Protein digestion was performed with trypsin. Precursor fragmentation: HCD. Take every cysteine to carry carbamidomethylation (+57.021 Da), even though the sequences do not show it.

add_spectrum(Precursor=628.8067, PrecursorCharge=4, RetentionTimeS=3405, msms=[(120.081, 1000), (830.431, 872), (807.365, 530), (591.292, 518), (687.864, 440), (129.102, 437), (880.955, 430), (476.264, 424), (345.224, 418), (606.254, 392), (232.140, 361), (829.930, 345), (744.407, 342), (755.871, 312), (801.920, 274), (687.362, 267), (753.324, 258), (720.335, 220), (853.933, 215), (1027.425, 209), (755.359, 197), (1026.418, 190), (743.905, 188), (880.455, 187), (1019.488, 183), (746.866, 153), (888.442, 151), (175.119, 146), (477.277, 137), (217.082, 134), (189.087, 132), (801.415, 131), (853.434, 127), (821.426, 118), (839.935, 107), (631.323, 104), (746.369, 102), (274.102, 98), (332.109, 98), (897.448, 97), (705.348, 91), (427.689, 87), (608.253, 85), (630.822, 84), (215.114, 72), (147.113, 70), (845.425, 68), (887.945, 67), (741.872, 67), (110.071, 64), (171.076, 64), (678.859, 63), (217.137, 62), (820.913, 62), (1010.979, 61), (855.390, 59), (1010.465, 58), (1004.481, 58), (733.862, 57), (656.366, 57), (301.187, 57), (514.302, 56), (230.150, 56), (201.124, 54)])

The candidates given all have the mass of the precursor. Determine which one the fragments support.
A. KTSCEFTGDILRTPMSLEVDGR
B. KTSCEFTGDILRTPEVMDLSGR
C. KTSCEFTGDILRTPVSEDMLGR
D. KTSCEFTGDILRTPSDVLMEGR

C, peptide KTSCEFTGDILRTPVSEDMLGR.

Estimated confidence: 99%
Peak labels: 175.119 = y1 | 232.140 = y2 | 345.224 = y3 | 476.264 = y4 | 591.292 = y5 | 720.335 = y6 | 807.365 = y7 | 630.822 = y11(2+) | 687.362 = y12(2+) | 743.905 = y13(2+) | 801.415 = y14(2+) | 829.930 = y15(2+) | 880.455 = y16(2+) | 230.150 = b2 | 606.254 = b5 | 753.324 = b6 | 427.689 = b7(2+) | 1026.418 = b9 | 853.434 = b15(2+) | 215.114 = y2-17 | 746.369 = b13-18(2+) | 887.945 = b16-18(2+) | 888.442 = b16-17(2+) | 1010.465 = b18-17(2+) | 171.076 = internal-TS-18 | 189.087 = internal-TS | 217.082 = internal-SE | 274.102 = internal-TGD | 332.109 = internal-SED | 120.081 = immonium F | 631.323 = y11(2+) iso1 | 687.864 = y12(2+) iso1 | 746.866 = b13-18(2+) iso1 | 853.933 = b15(2+) iso1 | 1027.425 = b9 iso1